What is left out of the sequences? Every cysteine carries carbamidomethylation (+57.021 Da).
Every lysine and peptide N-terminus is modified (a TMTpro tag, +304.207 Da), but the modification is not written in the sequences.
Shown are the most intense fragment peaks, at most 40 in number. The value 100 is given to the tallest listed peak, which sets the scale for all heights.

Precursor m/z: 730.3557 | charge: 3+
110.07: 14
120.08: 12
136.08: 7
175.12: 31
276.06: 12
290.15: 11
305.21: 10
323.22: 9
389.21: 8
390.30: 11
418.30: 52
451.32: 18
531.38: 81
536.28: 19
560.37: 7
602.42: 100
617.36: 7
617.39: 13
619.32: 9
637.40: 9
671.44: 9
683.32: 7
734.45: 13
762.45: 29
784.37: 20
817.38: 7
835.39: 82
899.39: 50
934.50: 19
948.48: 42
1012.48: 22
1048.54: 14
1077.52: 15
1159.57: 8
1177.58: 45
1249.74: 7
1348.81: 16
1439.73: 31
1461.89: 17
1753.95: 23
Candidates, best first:
1. LLACDGNEIDTM[+15.9949]FVDR (confidence 99%)
Precursor error: -0.6 ppm
Matched intensity: 79%
Bonds covered: 14 of 15
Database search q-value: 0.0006
Measured neutral mass: 2188.045 Da
Order not shown by the fragments: D5-G6
Ions assigned:
110.07: 14 (?)
120.08: 12 (imm F)
136.08: 7 (?)
175.12: 31 (y(1))
276.06: 12 (internal CD)
290.15: 11 (y(2))
305.21: 10 (intact tag)
323.22: 9 (?)
389.21: 8 (y(3))
390.30: 11 (a(1))
418.30: 52 (b(1))
451.32: 18 (?)
531.38: 81 (b(2))
536.28: 19 (y(4))
560.37: 7 (?)
602.42: 100 (b(3))
617.36: 7 (?)
617.39: 13 (?)
619.32: 9 (y(5)-64)
637.40: 9 (?)
671.44: 9 (?)
683.32: 7 (y(5))
734.45: 13 (a(4))
762.45: 29 (b(4))
784.37: 20 (y(6))
817.38: 7 (?)
835.39: 82 (y(7)-64)
899.39: 50 (y(7))
934.50: 19 (b(6))
948.48: 42 (y(8)-64)
1012.48: 22 (y(8))
1048.54: 14 (b(7))
1077.52: 15 (y(9)-64)
1159.57: 8 (b(8)-18)
1177.58: 45 (b(8))
1249.74: 7 (?)
1348.81: 16 (?)
1439.73: 31 (?)
1461.89: 17 (?)
1753.95: 23 (?)

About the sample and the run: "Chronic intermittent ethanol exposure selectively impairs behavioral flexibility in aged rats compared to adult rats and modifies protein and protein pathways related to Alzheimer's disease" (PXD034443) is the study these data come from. The sample originates from Rattus norvegicus. Sample details: material: hippocampus; time: young adult (8 weeks old at start); tmt mix: ethanol gavage and water gavage rats; fraction: 18. The proteins had been digested by trypsin. Spectrometer: Q Exactive HF.